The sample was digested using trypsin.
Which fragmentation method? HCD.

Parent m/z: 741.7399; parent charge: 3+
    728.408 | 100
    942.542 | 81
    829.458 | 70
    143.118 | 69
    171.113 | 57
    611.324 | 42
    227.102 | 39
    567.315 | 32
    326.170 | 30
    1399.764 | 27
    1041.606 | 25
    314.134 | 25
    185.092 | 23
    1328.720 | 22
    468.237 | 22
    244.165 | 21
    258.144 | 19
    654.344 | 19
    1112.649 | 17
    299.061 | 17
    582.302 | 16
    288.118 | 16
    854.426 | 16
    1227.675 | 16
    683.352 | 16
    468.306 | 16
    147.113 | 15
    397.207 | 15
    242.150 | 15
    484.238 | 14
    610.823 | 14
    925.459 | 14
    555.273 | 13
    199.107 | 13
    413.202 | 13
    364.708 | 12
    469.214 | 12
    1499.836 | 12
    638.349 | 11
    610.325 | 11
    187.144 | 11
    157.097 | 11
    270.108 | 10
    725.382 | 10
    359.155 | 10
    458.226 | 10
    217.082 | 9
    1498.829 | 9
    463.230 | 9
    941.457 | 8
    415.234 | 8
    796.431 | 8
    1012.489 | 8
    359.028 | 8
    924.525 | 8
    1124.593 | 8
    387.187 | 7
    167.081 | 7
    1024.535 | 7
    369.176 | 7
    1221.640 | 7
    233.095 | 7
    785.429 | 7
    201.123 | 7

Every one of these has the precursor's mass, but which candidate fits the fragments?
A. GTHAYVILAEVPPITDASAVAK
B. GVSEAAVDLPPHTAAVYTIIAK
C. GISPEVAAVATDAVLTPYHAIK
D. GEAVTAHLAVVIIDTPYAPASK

C
b and y ions matched in the spectrum: 1 for A, 2 for B, 18 for C and 2 for D.

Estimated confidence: confident, 98%
Explained peaks: [(728.41, "y(6)"), (942.54, "y(8)"), (829.46, "y(7)"), (143.12, "a(2)"), (171.11, "b(2)"), (227.10, "int PE"), (567.32, "int PEVAAV"), (326.17, "int PEV"), (1399.76, "y(13)"), (1041.61, "y(9)"), (314.13, "int SPE"), (185.09, "int SP"), (1328.72, "y(12)"), (258.14, "b(3)"), (654.34, "b(7)"), (1112.65, "y(10)"), (582.30, "int PYHAI"), (288.12, "int ATD"), (1227.68, "y(11)"), (147.11, "y(1)"), (397.21, "int PEVA"), (242.15, "int VAA"), (484.24, "b(5)"), (199.11, "int TP"), (413.20, "int SPEV"), (364.71, "y(6)^2"), (1499.84, "y(14) M+1"), (157.10, "int SP-CO"), (270.11, "int ATD-H2O"), (725.38, "b(8)"), (359.16, "int ATDA"), (217.08, "int TD"), (1498.83, "y(14)"), (415.23, "y(7)^2"), (924.53, "y(8)-H2O"), (387.19, "int VATD"), (167.08, "int SP-H2O"), (785.43, "y(15)^2"), (201.12, "int IS")]